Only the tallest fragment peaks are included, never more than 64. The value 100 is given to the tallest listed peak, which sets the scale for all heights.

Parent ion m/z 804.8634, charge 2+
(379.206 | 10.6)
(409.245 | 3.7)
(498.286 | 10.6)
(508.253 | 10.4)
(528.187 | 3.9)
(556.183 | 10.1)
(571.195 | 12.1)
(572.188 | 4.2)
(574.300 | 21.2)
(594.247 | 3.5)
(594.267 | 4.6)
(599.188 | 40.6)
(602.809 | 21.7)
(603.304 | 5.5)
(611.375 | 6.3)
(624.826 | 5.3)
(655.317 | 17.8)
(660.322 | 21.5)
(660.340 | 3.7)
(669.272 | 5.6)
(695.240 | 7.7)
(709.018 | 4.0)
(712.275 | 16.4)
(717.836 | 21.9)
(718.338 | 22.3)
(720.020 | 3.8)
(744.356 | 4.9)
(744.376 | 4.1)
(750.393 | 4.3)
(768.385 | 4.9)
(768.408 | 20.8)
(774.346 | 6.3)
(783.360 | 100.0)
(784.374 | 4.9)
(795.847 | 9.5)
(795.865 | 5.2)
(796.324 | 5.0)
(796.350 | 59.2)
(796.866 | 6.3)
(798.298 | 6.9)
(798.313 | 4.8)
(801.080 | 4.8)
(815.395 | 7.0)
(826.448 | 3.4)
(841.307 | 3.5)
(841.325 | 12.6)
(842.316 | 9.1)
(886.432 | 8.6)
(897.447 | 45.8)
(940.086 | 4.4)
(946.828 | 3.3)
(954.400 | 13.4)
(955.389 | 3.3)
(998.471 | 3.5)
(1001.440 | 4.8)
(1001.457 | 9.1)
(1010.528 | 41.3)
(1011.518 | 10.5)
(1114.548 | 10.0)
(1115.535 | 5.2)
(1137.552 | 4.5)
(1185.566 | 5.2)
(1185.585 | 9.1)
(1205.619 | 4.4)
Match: [+43.0058]-MDDGHLEIFEGFR
Estimated confidence: 90%
Modifications: carbamylation on the N-terminus; Elemental formula: C70H101N19O23S; Monoisotopic mass: 1607.7038 Da; Mass error: +5.2 ppm; Explained intensity: 54%; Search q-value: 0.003; Protein's organism: Candidatus Lokiarchaeum; Precursor neutral mass: 1607.712 Da; Order not shown by the fragments: G11-R13
Interpreted peaks: y3+ (379.206); y4+ (508.253); y5+ (655.317); y6+ (768.408); y7+ (897.447); y8+ (1010.528); y9++ (574.300); y10++ (602.809); y11++ (660.322); y12++ (717.836); b5+ (599.188); b6+ (712.275); b7+ (841.307); b8+ (954.400); y6-H2O+ (750.393); a5+ (571.195); p-H2O++ (795.847); p-NH3++ (796.350); y12++ iso1 (718.338)

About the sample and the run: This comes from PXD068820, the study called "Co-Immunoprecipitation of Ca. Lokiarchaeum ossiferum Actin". The sample under study is from Candidatus Lokiarchaeum ossiferum. Conditions of this sample: material: formaldehyde-crosslinked cell lysate; treatment: IgG beads (control); extract: immunoprecipitation, on-bead digest. Digestion enzyme: trypsin. Instrument for these spectra: timsTOF HT.